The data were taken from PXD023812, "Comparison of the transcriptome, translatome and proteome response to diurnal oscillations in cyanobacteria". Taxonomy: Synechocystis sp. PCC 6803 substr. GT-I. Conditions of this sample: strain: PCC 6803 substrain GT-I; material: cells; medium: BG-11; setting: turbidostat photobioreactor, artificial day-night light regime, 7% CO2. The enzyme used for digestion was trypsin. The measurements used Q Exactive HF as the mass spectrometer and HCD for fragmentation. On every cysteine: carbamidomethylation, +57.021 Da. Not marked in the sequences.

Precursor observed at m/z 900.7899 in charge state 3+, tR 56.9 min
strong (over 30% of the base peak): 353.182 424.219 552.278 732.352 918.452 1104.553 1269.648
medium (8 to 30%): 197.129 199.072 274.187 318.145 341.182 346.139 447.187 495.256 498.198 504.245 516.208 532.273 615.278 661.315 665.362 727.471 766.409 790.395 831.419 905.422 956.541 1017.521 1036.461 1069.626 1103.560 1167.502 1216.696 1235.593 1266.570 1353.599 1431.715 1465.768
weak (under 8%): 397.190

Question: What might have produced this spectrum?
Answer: {"(-17.03)-QIQAAGLTPDKYPVMSVSVAEEEVR": "confident, 99%"}

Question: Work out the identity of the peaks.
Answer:
918.452: y_8
1269.648: b_12
732.352: y_6
424.219: b_4
552.278: b_6
1104.553: y_10
353.182: b_3
831.419: y_7
1431.715: y_13
1235.593: y_11
495.256: b_5
1465.768: b_14
766.409: b_8
661.315: y_5
1017.521: y_9
341.182: PDK internal
665.362: b_7
197.129: a_2
274.187: y_2
532.273: y_4
1103.560: y_20(2+)
790.395: b_15-NH3(2+)
504.245: PDKY internal
Likely also present: ELVNQFLNDPALVTVK [z=2] - y_7 727.471, y_9 956.541, y_10 1069.626, y_11 1216.696